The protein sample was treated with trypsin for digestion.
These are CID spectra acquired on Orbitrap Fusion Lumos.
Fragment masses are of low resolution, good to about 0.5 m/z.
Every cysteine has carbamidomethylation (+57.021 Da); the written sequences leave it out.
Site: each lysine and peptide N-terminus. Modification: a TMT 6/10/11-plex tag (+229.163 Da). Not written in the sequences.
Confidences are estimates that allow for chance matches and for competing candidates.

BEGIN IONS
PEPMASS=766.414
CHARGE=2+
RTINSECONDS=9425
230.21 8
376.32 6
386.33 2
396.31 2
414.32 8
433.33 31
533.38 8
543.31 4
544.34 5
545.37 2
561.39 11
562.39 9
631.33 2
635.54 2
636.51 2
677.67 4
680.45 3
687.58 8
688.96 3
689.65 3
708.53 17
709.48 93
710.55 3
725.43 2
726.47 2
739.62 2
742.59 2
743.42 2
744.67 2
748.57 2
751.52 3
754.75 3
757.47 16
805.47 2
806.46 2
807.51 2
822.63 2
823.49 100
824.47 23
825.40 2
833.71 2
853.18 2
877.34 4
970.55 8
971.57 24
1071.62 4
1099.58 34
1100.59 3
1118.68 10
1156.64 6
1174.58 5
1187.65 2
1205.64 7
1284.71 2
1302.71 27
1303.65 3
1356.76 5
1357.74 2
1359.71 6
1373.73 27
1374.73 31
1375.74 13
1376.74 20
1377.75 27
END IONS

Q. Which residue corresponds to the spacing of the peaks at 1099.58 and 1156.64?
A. Difference 57.06, in line with glycine (G) (residue mass 57.02).

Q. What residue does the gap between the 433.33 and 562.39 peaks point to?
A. The spacing of 129.06 matches glutamate (E), whose residue mass is 129.04.

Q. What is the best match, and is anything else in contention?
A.
- PSFFDFEGK, 0.99

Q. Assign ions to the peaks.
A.
y1: 376.32
y2: 433.33
y3: 562.39
y4: 709.48
y5: 824.47
y6: 971.57
y7: 1118.68
y8: 1205.64
b2: 414.32
b3: 561.39
b4: 708.53
b5: 823.49
b6: 970.55
b7: 1099.58
b8: 1156.64
y8-H2O: 1187.65
b2-H2O: 396.31
b3-H2O: 543.31
b5-H2O: 805.47
a2: 386.33
a3: 533.38
a4: 680.45
a7: 1071.62
prec-H2O++: 757.47
y4 iso1: 710.55
y5 iso1: 825.40

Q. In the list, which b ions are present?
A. b2, b3, b4, b5, b6, b7 and b8.

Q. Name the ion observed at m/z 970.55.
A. Identity of m/z 970.55: b6 - the first 6 residues (PSFFDF), charge 1+.

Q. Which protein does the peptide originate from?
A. Acyl-CoA-binding domain-containing protein 6 (ACBD6, Q9BR61), residues 85 to 93.

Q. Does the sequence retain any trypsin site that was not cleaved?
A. No.